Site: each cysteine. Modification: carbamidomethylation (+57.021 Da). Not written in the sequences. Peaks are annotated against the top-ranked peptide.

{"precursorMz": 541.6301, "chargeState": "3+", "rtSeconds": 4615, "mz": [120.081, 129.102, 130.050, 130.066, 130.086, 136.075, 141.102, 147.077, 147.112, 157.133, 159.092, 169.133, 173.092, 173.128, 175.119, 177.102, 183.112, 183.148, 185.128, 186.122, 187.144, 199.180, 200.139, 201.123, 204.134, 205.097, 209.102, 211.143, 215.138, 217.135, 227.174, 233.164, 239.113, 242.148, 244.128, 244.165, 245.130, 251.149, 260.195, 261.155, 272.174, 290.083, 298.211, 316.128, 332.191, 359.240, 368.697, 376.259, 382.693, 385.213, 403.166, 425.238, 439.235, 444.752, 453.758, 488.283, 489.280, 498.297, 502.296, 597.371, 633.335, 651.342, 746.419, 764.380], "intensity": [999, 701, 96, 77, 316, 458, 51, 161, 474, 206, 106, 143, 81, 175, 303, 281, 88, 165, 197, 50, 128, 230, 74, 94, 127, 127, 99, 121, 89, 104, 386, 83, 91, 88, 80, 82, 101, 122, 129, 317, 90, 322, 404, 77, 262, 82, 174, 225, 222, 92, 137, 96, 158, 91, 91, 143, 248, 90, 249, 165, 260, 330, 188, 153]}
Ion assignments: 120.081 Imm-F, 129.102 y1-18, 130.086 y1-17, 147.112 y1, 177.102 a2, 186.122 y2-18, 204.134 y2, 205.097 b2, 242.148 GLA internal, 244.128 y3-17, 261.155 y3, 332.191 y4, 382.693 b7^2, 439.235 b8^2, 502.296 y6, 633.335 y7, 746.419 y8, 764.380 b7
Candidates, best first:
* GFAHLTHLLMGLAGGK	99%
Modified residues: none
Monoisotopic mass: 1621.8763 Da
Error: -4.8 ppm
Matched intensity: 42%
Bond coverage: 9 of 15
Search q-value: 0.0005
Source protein: Protein deacetylase HDAC6 (Hdac6, Q9Z2V5)
Termini: one end was not made by the enzyme
Order taken from the database: G1-F2, A3-H7, G11-L12

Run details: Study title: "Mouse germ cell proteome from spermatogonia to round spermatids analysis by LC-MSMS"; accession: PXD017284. The sample material stems from Mus musculus. Conditions of this sample: material: male germ cells; fraction: fraction 5. The peptides result from digestion with trypsin. Instrument and fragmentation method: Q Exactive HF, HCD.